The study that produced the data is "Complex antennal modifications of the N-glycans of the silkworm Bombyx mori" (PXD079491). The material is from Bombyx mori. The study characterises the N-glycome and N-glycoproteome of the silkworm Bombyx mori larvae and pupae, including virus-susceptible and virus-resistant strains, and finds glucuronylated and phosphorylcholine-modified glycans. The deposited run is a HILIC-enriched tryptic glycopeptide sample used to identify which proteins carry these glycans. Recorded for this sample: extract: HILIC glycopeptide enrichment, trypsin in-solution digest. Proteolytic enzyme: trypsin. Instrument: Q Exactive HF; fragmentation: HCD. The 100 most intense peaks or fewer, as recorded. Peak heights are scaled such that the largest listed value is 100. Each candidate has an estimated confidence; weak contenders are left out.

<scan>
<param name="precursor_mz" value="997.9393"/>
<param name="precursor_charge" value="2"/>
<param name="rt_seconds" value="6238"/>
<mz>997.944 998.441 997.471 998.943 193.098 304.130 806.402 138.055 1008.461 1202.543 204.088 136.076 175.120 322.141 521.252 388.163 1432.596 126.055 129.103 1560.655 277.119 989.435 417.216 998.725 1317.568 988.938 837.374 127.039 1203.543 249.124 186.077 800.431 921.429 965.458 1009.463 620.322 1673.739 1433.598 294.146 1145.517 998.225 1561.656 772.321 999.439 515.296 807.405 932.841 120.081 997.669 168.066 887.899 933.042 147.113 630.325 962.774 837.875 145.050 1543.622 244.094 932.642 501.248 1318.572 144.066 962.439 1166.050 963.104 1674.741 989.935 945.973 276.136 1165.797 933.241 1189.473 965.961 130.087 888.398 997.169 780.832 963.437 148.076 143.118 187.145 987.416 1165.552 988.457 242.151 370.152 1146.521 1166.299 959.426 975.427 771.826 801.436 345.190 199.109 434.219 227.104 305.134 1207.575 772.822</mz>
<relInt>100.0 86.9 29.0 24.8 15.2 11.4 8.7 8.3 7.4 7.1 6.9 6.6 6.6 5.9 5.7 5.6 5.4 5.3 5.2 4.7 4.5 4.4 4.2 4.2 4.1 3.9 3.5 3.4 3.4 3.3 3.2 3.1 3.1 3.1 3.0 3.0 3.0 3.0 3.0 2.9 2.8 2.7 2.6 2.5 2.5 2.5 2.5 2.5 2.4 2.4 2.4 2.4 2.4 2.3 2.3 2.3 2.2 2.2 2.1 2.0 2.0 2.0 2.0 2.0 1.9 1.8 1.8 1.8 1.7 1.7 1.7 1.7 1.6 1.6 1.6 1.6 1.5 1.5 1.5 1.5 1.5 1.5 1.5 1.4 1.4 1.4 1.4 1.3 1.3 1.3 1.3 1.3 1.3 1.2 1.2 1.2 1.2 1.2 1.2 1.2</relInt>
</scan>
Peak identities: 175.120 [y1]; 434.219 [y3]; 521.252 [y4]; 620.322 [y5]; 806.402 [y6]; 921.429 [y7]; 1008.461 [y8]; 1145.517 [y9]; 1202.543 [y10]; 1317.568 [y11]; 1432.596 [y12]; 1560.655 [y13]; 780.832 [y13²⁺]; 1673.739 [y14]; 837.374 [y14²⁺]; 887.899 [y15²⁺]; 322.141 [b2]; 987.416 [b8]; 1189.473 [b10]; 771.826 [y13-H2O²⁺]; 304.130 [b2-H2O]; 417.216 [b3-H2O]; 193.098 [a1]; 294.146 [a2]; 959.426 [a8]; 988.938 [prec-H2O²⁺]; 997.944 [prec²⁺]; 242.151 [int. IQ]; 244.094 [int. QD]; 136.076 [immonium Y]; 305.134 [b2-H2O isotope]; 807.405 [y6 isotope]; 837.875 [y14²⁺ isotope]; 888.398 [y15²⁺ isotope]; 989.435 [prec-H2O²⁺ isotope]; 989.935 [prec-H2O²⁺ 2nd isotope]; 998.441 [prec²⁺ isotope]; 998.943 [prec²⁺ 2nd isotope]; 999.439 [prec²⁺ 3rd isotope]; 1009.463 [y8 isotope]; 1146.521 [y9 isotope]; 1203.543 [y10 isotope]; 1318.572 [y11 isotope]; 1433.598 [y12 isotope]; 1561.656 [y13 isotope]; 1674.741 [y14 isotope]
Sequence: (cam)-YTIQDDGHSDWVSC(cam)VR
Match probability: 0.85
Not ruled out: something unlisted 0.15
Formula: C84H123N25O30S | Theoretical neutral mass: 1993.8588 Da | Precursor mass error: +2.6 ppm | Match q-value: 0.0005 | Neutral mass: 1993.864 Da | Residues whose order the peaks leave open: C14-V15